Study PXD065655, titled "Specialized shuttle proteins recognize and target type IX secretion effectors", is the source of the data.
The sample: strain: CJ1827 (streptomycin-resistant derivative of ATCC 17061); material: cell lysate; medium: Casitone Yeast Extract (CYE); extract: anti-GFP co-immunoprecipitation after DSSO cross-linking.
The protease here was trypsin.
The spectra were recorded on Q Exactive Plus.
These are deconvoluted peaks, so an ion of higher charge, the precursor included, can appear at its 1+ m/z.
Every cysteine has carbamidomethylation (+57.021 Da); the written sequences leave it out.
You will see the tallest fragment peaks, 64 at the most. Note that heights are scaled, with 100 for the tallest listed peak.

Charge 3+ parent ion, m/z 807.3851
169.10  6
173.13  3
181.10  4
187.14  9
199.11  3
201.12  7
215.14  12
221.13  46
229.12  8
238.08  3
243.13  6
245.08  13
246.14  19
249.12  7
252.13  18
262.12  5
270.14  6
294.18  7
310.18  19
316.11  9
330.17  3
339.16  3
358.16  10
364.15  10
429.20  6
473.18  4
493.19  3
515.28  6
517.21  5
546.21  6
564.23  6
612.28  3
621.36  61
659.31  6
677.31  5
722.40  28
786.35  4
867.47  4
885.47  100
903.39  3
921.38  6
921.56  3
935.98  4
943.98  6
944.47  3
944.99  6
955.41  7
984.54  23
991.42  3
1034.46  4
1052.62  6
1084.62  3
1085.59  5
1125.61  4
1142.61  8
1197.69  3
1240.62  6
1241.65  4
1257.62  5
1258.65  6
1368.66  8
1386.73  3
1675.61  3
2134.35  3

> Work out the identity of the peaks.
310.18 y2+ +YK
621.36 y5+ +PTI
722.40 y6+ +T
885.47 y7+ +Y
984.54 y8+ +V
1085.59 y9+ +T
1142.61 y10+ +G
1257.62 y11+ +D
249.12 b2+ +TF
364.15 b3+ +D
493.19 b4+ +E
564.23 b5+ +A
677.31 b6+ +L
921.38 b8+ +ED
1034.46 b9+ +L
867.47 y7-H2O+
1240.62 y11-NH3+
1368.66 y12-H2O+
546.21 b5-H2O+
659.31 b6-H2O+
221.13 a2+
173.13 int(TV-CO)
181.10 int(TP-H2O)
187.14 int(TI-CO)
199.11 int(TP)
201.12 int(TV)
215.14 int(TI)
229.12 int(DL)
243.13 int(LE)
245.08 int(DE)
316.11 int(DEA)
358.16 int(LED)
429.20 int(DEAL)

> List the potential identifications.
* TFDEALEDLEDGTVYTPTIYK, 0.99

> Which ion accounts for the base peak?
It is y7+ at m/z 885.47: the last 7 residues (YTPTIYK), charge 1+.